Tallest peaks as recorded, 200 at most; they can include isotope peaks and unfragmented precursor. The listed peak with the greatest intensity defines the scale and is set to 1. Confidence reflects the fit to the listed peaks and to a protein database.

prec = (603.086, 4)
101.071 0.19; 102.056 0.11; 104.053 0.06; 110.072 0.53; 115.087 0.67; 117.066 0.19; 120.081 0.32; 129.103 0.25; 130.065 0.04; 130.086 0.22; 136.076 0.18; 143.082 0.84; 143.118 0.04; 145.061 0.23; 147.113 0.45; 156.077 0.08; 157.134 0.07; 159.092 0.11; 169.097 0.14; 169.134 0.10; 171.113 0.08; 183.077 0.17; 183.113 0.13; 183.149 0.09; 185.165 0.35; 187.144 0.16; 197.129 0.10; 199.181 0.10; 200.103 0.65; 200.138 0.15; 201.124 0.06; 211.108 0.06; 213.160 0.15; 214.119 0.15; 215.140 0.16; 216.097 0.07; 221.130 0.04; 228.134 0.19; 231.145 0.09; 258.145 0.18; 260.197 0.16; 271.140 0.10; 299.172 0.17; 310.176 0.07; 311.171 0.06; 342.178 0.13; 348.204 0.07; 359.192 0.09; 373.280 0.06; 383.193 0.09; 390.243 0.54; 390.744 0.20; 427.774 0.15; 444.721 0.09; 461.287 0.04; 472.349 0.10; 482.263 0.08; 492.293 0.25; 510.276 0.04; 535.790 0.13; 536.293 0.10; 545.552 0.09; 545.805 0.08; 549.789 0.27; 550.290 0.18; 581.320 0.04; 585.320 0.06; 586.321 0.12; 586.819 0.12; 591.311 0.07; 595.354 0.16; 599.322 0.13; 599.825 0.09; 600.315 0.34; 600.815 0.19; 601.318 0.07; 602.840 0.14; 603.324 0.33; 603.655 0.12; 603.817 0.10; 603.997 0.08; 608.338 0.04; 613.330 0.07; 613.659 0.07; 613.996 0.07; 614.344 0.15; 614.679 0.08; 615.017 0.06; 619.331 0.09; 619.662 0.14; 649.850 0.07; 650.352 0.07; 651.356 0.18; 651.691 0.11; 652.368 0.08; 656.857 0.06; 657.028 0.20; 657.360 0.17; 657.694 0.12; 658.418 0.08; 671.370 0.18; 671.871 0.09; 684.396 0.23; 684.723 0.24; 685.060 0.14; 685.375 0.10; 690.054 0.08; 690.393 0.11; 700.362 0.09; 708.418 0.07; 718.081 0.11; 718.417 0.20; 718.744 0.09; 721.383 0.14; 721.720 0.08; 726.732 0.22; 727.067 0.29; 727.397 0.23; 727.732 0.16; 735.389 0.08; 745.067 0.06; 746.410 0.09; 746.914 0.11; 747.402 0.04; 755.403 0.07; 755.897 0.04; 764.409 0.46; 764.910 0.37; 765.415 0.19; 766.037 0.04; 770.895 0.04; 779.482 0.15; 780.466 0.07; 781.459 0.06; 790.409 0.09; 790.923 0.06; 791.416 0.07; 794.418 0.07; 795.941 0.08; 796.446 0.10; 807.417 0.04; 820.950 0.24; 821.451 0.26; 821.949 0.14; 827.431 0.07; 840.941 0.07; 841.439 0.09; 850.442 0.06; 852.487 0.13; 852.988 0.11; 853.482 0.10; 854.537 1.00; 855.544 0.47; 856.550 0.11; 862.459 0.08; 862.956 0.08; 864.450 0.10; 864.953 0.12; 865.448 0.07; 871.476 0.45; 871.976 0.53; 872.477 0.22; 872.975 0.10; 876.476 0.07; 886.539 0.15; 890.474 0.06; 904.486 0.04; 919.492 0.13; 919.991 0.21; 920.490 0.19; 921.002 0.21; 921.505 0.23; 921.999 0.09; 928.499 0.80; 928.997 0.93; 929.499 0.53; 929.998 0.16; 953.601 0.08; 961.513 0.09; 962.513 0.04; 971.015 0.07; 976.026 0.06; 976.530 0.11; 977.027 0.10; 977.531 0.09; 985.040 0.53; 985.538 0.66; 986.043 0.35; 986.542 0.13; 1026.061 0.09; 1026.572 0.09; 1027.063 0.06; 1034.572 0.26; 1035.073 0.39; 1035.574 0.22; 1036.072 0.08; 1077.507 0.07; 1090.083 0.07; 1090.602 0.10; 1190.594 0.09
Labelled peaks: 101.071 Imm-Q | 115.087 a2 | 129.103 y1-H2O | 130.086 y1-NH3 | 136.076 Imm-Y | 143.082 b2 | 147.113 y1 | 159.092 Imm-W | 214.119 b3 | 271.140 int. AAQ | 299.172 int. AQV | 310.176 y2 | 342.178 b4 | 390.243 y6^2 | 390.744 y6^2 isotope | 581.320 y13^3 | 585.320 y19^4 | 619.331 y14^3 | 619.662 y14^3 isotope | 657.028 y15^3 | 657.360 y15^3 isotope | 657.694 y15^3 2nd isotope | 671.370 y10^2 | 671.871 y10^2 isotope | 690.054 y16^3 | 690.393 y16^3 isotope | 755.403 y11-H2O^2 | 764.409 y11^2 | 764.910 y11^2 isotope | 765.415 y11^2 2nd isotope | 779.482 y6 | 820.950 y12^2 | 821.451 y12^2 isotope | 821.949 y12^2 2nd isotope | 871.476 y13^2 | 871.976 y13^2 isotope | 872.477 y13^2 2nd isotope | 872.975 y13^2 3rd isotope | 919.492 y14-H2O^2 | 919.991 y14-NH3^2 | 920.490 y14-NH3^2 isotope | 928.499 y14^2 | 928.997 y14^2 isotope | 929.499 y14^2 2nd isotope | 929.998 y14^2 3rd isotope | 976.026 y15-H2O^2 | 976.530 y15-NH3^2 | 977.027 y15-NH3^2 isotope | 977.531 y15-NH3^2 2nd isotope | 985.040 y15^2 | 985.538 y15^2 isotope | 986.043 y15^2 2nd isotope | 986.542 y15^2 3rd isotope | 1026.061 y16-NH3^2 | 1026.572 y16-NH3^2 isotope | 1034.572 y16^2 | 1035.073 y16^2 isotope | 1035.574 y16^2 2nd isotope | 1036.072 y16^2 3rd isotope | 1090.083 y17-NH3^2
Sequences that fit:
  AAAQVLNTLWQYRDLRSIYK [0.90]
Calculated monoisotopic mass: 2408.2965 Da; Matched intensity: 45%; Bond coverage: 13 of 19; Protein match: Plakophilin-4 (Pkp4, Q68FH0); Location: 982-1001; Organism: Mus musculus

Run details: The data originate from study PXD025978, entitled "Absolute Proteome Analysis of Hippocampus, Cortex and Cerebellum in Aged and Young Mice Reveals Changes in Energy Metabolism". The sample comes from Mus musculus. Sample conditions: strain: C57BL/10J; extract: SDS lysate, MED FASP LysC and trypsin digest. The proteins were cleaved with trypsin. Instrument: Q Exactive HF (fragmentation by HCD).